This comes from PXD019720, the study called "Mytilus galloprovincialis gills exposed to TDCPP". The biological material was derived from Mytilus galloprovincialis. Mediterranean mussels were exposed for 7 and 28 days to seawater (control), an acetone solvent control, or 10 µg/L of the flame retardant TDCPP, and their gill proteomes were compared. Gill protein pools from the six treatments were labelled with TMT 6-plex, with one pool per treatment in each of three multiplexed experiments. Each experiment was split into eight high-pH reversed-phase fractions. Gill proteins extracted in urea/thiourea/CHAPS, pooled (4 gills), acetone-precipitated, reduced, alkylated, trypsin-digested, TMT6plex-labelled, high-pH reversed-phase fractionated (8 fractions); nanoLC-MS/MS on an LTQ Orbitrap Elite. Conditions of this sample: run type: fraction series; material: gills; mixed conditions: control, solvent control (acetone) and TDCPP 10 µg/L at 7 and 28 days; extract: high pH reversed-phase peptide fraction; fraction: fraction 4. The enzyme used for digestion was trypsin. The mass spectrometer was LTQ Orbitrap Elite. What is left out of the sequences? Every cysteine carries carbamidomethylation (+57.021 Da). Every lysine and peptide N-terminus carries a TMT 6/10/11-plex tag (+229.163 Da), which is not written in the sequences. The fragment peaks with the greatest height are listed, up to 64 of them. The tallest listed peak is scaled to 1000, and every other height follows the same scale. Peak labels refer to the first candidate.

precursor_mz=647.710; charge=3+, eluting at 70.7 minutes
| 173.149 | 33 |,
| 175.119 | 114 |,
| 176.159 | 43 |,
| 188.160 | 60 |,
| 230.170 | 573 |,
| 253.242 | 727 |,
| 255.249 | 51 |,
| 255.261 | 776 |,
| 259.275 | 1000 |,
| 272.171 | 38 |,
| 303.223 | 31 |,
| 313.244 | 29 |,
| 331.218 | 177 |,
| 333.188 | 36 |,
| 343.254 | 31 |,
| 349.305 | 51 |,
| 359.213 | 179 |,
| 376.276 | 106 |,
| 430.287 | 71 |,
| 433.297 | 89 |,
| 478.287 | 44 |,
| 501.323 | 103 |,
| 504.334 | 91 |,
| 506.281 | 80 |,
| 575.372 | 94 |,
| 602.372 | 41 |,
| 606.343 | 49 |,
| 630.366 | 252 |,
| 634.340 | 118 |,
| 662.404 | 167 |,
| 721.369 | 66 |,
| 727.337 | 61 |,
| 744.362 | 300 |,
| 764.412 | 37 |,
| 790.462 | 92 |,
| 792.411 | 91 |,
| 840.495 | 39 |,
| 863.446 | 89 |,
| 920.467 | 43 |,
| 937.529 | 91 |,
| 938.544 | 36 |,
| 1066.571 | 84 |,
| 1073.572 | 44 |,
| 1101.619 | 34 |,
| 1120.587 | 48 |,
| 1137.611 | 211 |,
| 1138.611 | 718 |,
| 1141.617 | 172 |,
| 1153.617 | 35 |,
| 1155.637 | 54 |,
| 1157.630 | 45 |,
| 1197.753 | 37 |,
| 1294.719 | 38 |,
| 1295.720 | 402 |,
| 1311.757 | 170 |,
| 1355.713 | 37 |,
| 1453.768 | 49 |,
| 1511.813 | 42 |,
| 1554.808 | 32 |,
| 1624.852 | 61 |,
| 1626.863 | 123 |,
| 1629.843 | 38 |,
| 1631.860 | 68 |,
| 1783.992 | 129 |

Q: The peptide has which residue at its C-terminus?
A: R, arginine.

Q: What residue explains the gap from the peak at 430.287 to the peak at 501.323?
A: The two peaks differ by 71.036; this matches alanine (A), residue mass 71.037.

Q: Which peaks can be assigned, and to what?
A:
y(1) +R 175.119
y(3) +SA 333.188
y(7) 744.362
y(8) +K 1101.619
y(10) +PI 1311.757
b(1) +T 331.218
b(2) +V 430.287
b(3) +A 501.323
b(4) +E 630.366
b(6) +PI 840.495
b(7) +K 1197.753
y(7)-NH3 727.337
y(10)-NH3 1294.719
a(1) 303.223
a(4) 602.372
cleaved tag 230.170

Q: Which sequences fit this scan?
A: TVAEPIKPGQESAR
Match confidence: 0.99
Could also be: nothing close

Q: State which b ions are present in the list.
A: b1, b2, b3, b4, b6 and b7.